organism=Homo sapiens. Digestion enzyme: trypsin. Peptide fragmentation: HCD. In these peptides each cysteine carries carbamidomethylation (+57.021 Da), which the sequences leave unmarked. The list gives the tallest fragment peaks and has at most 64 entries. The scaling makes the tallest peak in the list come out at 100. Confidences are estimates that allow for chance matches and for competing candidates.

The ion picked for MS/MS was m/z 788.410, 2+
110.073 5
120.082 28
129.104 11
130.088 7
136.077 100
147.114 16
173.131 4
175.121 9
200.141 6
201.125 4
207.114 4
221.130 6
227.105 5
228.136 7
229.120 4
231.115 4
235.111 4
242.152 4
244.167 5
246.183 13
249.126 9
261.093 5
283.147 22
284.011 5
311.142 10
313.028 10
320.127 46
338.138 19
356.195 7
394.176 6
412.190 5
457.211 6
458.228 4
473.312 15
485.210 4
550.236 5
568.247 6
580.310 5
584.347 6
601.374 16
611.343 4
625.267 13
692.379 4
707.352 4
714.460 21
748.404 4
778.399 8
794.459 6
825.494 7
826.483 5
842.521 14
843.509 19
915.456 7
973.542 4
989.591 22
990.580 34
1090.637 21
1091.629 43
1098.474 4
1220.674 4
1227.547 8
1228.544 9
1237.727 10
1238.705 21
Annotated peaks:
- 120.082: imm(F)
- 129.104: y1-18
- 130.088: y1-17
- 136.077: imm(Y)
- 147.114: y1
- 200.141: internal-NI-28
- 221.130: internal-FT-28
- 228.136: internal-NI
- 231.115: internal-FT-18
- 242.152: internal-LQ
- 246.183: y2
- 249.126: internal-FT
- 283.147: internal-YF-28
- 311.142: internal-YF
- 320.127: b3-18
- 338.138: b3
- 356.195: internal-LQN
- 412.190: internal-YFT
- 457.211: a4
- 473.312: y4
- 485.210: b4
- 568.247: b5-18
- 584.347: y5-17
- 601.374: y5
- 611.343: y10-17^2
- 692.379: y11-18^2
- 714.460: y6
- 826.483: y7-17
- 843.509: y7
- 973.542: y8-17
- 990.580: y8
- 1091.629: y9
- 1220.674: y10-18
- 1238.705: y10
Putative peptide: SSYFTFQ(+0.98)LQNIVK
Estimated confidence: 95%
Also possible: none close
Chemical formula: C74H110N16O22; Theoretical neutral mass: 1574.7981 Da